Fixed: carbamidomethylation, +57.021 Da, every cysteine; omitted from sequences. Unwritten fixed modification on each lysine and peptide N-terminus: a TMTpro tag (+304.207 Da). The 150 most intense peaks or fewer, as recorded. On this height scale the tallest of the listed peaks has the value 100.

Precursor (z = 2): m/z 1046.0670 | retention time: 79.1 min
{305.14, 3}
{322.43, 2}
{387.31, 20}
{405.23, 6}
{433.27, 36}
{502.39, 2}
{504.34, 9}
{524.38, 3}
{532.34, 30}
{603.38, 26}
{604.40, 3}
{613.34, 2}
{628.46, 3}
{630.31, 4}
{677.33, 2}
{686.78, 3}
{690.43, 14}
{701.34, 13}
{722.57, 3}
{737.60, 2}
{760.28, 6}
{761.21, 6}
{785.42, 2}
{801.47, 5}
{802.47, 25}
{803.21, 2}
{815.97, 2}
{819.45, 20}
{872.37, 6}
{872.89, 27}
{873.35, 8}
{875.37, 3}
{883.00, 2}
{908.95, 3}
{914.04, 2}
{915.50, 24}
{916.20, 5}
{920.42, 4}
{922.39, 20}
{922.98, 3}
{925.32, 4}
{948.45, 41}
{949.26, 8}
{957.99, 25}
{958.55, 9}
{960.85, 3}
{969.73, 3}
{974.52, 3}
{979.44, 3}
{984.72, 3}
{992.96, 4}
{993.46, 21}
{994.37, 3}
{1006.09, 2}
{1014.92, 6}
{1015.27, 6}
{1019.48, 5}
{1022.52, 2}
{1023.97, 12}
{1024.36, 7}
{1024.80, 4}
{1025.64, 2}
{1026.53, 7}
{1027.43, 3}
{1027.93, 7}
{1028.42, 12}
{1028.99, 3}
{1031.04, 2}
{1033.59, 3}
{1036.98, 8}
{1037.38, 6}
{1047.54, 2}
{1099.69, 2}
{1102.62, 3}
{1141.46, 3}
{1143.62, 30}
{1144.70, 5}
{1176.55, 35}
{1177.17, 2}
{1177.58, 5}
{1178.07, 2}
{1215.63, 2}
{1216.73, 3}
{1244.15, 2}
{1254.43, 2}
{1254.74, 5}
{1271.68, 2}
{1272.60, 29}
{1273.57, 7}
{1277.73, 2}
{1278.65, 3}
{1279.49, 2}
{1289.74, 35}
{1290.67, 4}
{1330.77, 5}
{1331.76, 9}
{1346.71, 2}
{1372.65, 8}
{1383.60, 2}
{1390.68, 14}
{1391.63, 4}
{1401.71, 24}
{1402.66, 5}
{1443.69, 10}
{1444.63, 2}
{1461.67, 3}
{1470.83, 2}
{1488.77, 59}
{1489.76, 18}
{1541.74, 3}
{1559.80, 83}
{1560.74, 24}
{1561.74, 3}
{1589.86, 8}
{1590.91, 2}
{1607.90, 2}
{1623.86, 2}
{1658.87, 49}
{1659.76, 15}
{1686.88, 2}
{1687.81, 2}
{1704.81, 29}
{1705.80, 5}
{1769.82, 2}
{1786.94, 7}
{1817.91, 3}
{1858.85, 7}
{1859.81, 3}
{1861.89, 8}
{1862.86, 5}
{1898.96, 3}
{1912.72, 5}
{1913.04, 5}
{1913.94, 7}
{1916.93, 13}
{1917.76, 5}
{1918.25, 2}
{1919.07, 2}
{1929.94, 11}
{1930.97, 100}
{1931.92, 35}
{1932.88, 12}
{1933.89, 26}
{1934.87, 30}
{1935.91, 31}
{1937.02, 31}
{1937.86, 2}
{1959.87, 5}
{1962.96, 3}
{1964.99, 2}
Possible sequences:
#1 QVASEEVELTAQDLVR [confident, 99%]
PTMs: only the fixed ones | Chemical formula: C83[13C]7H152N22[15N]2O32 | Calculated mass: 2090.1180 Da | Backbone bonds with an ion: 14 of 15 | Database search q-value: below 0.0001 | Neutral mass: 2090.119 Da | Order not fixed by the main ion series: V7-E8
Labelled peaks:
ion	m/z
y3	387.31
a1	405.23
b1	433.27
y4	502.39
a2	504.34
b2	532.34
b3	603.38
b3 isotope	604.40
y5-NH3	613.34
y5	630.31
b4	690.43
y6 or y12 2+	701.34
y7-NH3	785.42
b5-H2O	801.47
y7 or b5-NH3	802.47
b5	819.45
y8	915.50
a6	920.42
b6	948.45
b6 isotope	949.26
a7	1019.48
y9-H2O	1026.53
y9-H2O isotope	1027.43
parent-H2O 2+	1036.98
y10	1143.62
y10 isotope	1144.70
b8	1176.55
y11-H2O	1254.74
b9-H2O	1271.68
y11	1272.60
y11 isotope	1273.57
b9	1289.74
b9 isotope	1290.67
b10-H2O	1372.65
b10	1390.68
b10 isotope	1391.63
y12	1401.71
y12 isotope	1402.66
b11-H2O	1443.69
b11-H2O isotope	1444.63
y13-H2O	1470.83
y13	1488.77
y13 isotope	1489.76
y14-H2O	1541.74
y14	1559.80
y14 isotope	1560.74
b12	1589.86
b12 isotope	1590.91
y15	1658.87
y15 isotope	1659.76
b13-H2O	1686.88
b13	1704.81
b13 isotope	1705.80
b14	1817.91
b15-H2O	1898.96
b15	1916.93
b15 isotope	1917.76

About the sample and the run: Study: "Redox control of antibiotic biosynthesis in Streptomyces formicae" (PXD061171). Biological source: Streptomyces formicae. Sample conditions: material: whole-cell biomass; medium: SFM agar; time: 5 days growth. Digestion enzyme: trypsin. Instrument and fragmentation method: Orbitrap Eclipse, CID. Expect fragment mass errors of up to 0.5 m/z.